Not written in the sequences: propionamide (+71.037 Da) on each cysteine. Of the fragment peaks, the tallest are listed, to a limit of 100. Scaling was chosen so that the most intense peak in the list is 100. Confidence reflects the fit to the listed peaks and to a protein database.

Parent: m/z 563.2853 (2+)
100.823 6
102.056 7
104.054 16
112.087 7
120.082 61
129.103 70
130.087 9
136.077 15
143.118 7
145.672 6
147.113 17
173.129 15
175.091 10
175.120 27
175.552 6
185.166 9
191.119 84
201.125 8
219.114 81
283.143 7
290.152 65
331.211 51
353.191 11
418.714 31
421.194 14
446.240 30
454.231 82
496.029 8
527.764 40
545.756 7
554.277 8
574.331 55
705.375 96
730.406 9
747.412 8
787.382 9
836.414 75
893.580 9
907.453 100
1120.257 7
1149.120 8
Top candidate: AFAMMKDGVR
Reliability: almost certain
Could also be: none in contention
PTMs: none | Chemical formula: C48H80N14O13S2 | Precursor mass error: +8.0 ppm | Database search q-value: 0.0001
Fragment annotation: 907.453 -> y8, 705.375 -> y6, 191.119 -> a2, 454.231 -> y8(2+), 219.114 -> b2, 836.414 -> y7, 290.152 -> b3, 120.082 -> imm F, 574.331 -> y5, 331.211 -> y3, 527.764 -> y9(2+), 418.714 -> y7(2+), 446.240 -> y4, 175.120 -> y1, 104.054 -> imm M, 421.194 -> b4, 353.191 -> y6(2+), 554.277 -> precursor-H2O(2+), 112.087 -> imm R-NH3

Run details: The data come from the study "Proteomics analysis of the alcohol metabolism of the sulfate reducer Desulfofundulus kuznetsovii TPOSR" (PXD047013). Species: Desulfofundulus sp. TPOSR. Experimental condition: strain: TPOSR (DSM 110707); genome: GCF_011393055.1; material: cells; treatment: lactate (20 mM) as electron donor; time: mid-exponential phase. The sample was digested using trypsin. MS/MS on Orbitrap Exploris 480, fragmentation by HCD.